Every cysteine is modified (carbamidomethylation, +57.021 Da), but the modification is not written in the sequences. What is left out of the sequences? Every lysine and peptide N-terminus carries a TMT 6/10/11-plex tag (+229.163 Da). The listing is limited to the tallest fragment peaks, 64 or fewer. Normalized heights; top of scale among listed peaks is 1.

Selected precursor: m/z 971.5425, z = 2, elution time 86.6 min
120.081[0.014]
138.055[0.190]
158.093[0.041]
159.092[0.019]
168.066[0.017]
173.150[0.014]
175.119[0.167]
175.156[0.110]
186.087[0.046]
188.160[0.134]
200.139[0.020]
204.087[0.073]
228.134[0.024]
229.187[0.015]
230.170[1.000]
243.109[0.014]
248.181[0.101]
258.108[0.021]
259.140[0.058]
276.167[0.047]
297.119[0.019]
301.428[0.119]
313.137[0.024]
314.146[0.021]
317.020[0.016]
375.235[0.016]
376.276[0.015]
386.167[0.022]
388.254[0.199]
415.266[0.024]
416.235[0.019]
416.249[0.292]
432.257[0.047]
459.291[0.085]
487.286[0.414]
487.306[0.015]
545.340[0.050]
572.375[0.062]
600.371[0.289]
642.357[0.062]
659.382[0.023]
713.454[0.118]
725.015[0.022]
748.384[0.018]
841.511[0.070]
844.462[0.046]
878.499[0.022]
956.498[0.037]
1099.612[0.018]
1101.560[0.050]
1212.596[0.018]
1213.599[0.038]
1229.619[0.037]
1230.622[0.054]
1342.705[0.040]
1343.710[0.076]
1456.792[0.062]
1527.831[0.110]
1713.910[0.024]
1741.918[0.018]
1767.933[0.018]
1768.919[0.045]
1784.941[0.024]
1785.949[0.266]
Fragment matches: y1 = 175.12, y2 = 276.17, y3 = 375.24, y4 = 432.26, y5 = 545.34, y6 = 659.38, y8 = 844.46, y10 = 1101.56, y11 = 1229.62, y12 = 1342.71, b1 = 416.25, b2 = 487.29, b3 = 600.37, b4 = 713.45, b5 = 841.51, y1-NH3 = 158.09, y2-NH3 = 259.14, y6-NH3 = 642.36, y11-NH3 = 1212.60, a1 = 388.25, a2 = 459.29, a3 = 572.38, internal QG = 186.09, internal NL-CO = 200.14, internal NL = 228.13, internal QN = 243.11, internal QE = 258.11, internal QGQ = 314.15, internal QEQ = 386.17, imm W = 159.09, whole tag = 230.17, y11 13C = 1230.62
Potential peptides:
1) WALLQEQGQNLGVTR | 0.99
PTMs: only the fixed ones | Elemental formula: C83[13C]4H141N24[15N]O25 | Theoretical neutral mass: 1941.0635 Da | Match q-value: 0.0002 | Precursor neutral mass: 1941.070 Da | Residues whose order the peaks leave open: E6-Q7, G8-Q9

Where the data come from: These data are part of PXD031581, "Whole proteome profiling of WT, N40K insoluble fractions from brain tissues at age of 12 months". The sample analysed here came from Mus musculus. Conditions of this sample: run type: fraction series; material: hippocampus; time: 12 months of age; extract: RIPA-insoluble fraction (8 M urea, 2% SDS); tmt mix: wild type and N40K transgenic; fraction: 28. Protease used: trypsin. Precursors were fragmented using HCD; instrument: Q Exactive HF.